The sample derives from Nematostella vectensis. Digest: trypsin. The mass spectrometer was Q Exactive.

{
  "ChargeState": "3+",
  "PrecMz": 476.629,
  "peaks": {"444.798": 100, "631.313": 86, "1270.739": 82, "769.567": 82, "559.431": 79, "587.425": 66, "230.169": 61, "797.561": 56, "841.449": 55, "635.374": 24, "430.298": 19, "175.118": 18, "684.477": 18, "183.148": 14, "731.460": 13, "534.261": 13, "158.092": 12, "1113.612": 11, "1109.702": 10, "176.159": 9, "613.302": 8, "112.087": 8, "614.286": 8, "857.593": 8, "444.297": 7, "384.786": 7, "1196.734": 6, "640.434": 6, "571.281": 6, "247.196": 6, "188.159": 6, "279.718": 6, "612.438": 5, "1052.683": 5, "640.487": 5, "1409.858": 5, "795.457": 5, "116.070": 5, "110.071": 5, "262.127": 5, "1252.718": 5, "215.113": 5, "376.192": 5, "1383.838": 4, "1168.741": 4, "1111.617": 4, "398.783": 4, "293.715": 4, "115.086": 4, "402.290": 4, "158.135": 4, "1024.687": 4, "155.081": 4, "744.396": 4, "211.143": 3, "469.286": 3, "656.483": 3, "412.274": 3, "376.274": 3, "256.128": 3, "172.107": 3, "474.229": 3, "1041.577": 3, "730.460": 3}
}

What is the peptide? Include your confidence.
#1 [+229.1629]-K[+229.1629]PIPGTGSGR | firm

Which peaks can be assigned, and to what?
ion	m/z
imm(R-NH3)	112.087
int(PG)	155.081
y(1)-NH3	158.092
y(1)	175.118
int(PI-CO)	183.148
int(PI)	211.143
y(2)-NH3	215.113
intact tag	230.169
int(PGT)	256.128
y(4)	376.192
y(6)	534.261
a(1)	559.431
b(1)	587.425
y(7)-H2O	613.302
y(7)-NH3	614.286
y(7)	631.313
a(2)	656.483
b(2)	684.477
y(8)	744.396
a(3)	769.567
b(3)	797.561
y(9)	841.449
a(6)	1024.687
b(6)	1052.683
b(7)	1109.702
a(8)	1168.741
b(8)	1196.734

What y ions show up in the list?
y1, y4, y6, y7, y8 and y9.

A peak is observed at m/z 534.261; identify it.
Peak m/z 534.261 -> y(6): the last 6 residues (GTGSGR), charge 1+.

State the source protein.
NIF3-like protein 1 (NEMVEDRAFT_v1g187611, A7SAJ3), residues 215 to 224.

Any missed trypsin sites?
No missed cleavages.